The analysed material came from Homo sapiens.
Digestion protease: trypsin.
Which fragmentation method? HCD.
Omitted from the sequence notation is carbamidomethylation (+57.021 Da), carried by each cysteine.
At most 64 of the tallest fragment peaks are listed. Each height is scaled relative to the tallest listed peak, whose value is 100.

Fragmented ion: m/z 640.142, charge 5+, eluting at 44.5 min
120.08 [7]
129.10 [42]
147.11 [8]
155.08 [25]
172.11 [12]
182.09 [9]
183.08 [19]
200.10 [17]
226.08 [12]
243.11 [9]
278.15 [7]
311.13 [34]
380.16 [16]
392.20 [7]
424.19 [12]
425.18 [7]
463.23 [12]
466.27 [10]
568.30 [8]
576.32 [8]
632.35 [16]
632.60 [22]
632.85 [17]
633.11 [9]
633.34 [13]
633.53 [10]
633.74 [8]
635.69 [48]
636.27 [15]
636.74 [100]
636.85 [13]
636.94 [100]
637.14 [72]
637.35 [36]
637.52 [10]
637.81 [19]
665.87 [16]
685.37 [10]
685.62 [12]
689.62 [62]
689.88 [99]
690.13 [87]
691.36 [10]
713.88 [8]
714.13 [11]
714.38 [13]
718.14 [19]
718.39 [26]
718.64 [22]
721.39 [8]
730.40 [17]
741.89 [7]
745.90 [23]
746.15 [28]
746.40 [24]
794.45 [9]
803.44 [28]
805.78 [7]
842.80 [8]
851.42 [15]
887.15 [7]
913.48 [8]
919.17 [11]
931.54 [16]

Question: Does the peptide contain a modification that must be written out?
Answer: The answer is no.

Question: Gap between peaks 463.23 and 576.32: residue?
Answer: The residue matching the gap of 113.09 is leucine or isoleucine (L/I), residue mass 113.08.

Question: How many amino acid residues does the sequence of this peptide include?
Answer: 29 amino acid residues.

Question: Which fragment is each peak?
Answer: 147.11 -> y1 +K, 278.15 -> y2 +M, 392.20 -> y3 +N, 463.23 -> y4 +A, 576.32 -> y5 +I, 803.44 -> y7 +LN, 931.54 -> y8 +K, 466.27 -> y8++, 665.87 -> y12++, 730.40 -> y13++ +E, 794.45 -> y14++ +K, 635.69 -> y17+++ +LGF, 805.78 -> y22+++, 919.17 -> y25+++ +PDQ, 200.10 -> b2 +QA, 129.10 -> y1-H2O, 721.39 -> y13-H2O++, 182.09 -> b2-H2O, 183.08 -> b2-NH3, 311.13 -> b3-NH3, 424.19 -> b4-H2O, 425.18 -> b4-NH3, 636.27 -> b6-H2O, 637.81 -> b12-H2O++, 172.11 -> a2, 636.74 -> p-NH3^5, 120.08 -> imm(F), 636.94 -> p-NH3^5 M+1, 637.14 -> p-NH3^5 M+2

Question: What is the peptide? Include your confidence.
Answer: QAQNPDQGPKLDLGFKEGQTIKLNIANMK - 0.99

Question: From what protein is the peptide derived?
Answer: Adaptin ear-binding coat-associated protein 2 (NECAP2, Q9NVZ3), residues 138 to 166.